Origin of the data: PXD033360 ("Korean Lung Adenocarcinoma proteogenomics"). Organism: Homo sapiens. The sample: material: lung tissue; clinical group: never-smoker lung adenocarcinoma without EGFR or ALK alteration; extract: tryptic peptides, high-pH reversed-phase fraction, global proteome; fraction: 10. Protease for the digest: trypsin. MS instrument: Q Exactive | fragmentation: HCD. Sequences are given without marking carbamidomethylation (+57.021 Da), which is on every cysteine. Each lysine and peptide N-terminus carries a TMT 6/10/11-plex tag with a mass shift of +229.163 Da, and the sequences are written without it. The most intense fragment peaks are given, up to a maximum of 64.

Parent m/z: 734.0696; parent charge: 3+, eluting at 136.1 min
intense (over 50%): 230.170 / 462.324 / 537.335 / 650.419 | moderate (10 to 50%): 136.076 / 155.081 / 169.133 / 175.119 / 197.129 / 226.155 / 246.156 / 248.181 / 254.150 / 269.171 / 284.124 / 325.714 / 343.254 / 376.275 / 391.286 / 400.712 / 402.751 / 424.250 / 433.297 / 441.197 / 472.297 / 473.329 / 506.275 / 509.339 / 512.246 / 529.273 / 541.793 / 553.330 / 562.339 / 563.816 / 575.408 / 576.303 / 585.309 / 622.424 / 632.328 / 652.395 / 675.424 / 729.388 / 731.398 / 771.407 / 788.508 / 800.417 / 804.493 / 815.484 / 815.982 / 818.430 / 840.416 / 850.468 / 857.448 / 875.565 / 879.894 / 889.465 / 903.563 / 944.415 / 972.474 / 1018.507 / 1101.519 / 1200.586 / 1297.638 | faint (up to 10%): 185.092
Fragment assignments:
175.119,y(1)
246.156,y(2)
529.273,y(5)
729.388,y(7)
857.448,y(8)
972.474,y(9)
1101.519,y(10)
1200.586,y(11)
1297.638,y(12)
424.250,b(2)
537.335,b(3)
269.171,b(3)²⁺
650.419,b(4)
325.714,b(4)²⁺
804.493,b(6)
402.751,b(6)²⁺
903.563,b(7)
512.246,y(5)-NH3
840.416,y(8)-NH3
771.407,b(13)-NH3²⁺
509.339,a(3)
622.424,a(4)
875.565,a(7)
254.150,int PGV
284.124,int PGE
441.197,int PVED
230.170,tag ion
Rank 1: GHLLPGVPVEDQSLPGEAR (secure)
Bond coverage: 13 of 18; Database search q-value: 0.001; Protein's organism: Homo sapiens; Neutral mass: 2199.187 Da